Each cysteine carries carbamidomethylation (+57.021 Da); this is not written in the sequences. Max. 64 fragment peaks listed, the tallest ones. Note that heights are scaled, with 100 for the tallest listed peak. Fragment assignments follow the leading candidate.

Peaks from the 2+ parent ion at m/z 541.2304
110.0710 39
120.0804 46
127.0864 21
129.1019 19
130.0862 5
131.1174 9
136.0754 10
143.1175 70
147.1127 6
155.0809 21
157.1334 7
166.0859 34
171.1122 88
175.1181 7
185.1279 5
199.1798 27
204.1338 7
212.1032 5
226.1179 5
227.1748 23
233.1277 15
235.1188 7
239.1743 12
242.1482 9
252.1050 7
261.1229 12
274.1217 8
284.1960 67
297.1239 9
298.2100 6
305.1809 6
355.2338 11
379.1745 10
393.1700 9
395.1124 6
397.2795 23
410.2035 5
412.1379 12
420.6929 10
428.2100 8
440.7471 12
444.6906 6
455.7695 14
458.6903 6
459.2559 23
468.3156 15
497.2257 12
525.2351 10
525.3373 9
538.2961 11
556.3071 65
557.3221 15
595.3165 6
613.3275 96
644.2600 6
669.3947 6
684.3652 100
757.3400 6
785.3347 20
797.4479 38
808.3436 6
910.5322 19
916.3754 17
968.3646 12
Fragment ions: nothing assigned
First choice: unidentified

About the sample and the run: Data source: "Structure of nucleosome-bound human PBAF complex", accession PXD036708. The material is from Homo sapiens. Sample conditions: strain: Expi293F; material: purified recombinant PBAF complex bound to acetylated nucleosome; treatment: DSS cross-linking with ADP-BeF3. Digest: trypsin. MS/MS on Q Exactive, fragmentation by HCD.